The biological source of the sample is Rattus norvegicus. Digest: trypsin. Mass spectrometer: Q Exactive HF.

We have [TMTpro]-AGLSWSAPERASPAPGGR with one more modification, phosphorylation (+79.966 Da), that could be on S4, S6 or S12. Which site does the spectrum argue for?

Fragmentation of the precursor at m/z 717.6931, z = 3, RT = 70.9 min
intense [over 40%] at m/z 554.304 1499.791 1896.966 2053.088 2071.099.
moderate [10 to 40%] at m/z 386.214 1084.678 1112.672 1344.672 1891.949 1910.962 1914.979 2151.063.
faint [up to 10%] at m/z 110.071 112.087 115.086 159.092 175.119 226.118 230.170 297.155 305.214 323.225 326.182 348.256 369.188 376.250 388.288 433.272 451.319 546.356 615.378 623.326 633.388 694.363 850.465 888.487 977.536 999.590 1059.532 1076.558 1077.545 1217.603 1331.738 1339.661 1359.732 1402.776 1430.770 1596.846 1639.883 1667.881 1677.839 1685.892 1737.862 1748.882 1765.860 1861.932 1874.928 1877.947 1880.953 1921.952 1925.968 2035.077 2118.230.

For b7 at 977.536, b10 at 1359.732 and b11 at 1430.770, S12 gives a match and placement on S6 gives none. Ion(s) b4 at 633.388, b7 at 977.536 and b10 at 1359.732: match for S12, no match for S4. It is on S12, making the peptide [TMTpro]-AGLSWSAPERAS[Phospho]PAPGGR.

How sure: very high
Labelled peaks:
y1	175.119
y4	386.214
y6	554.304
b1	376.250
b2	433.272
b3	546.356
b4	633.388
b7	977.536
b10	1359.732
b11	1430.770
b14	1765.860
y4-NH3	369.188
y7-H3PO4	623.326
y8-H3PO4	694.363
y9-H3PO4	850.465
y11-H3PO4	1076.558
y17-H3PO4	1677.839
b4-H2O	615.378
b6-H2O	888.487
b12-H3PO4	1499.791
b13-H3PO4	1596.846
b14-H3PO4	1667.881
a1	348.256
a10	1331.738
a11	1402.776
a14	1737.862
p	2151.063
internal APG	226.118
immonium R-NH3	112.087
immonium W	159.092
intact tag	305.214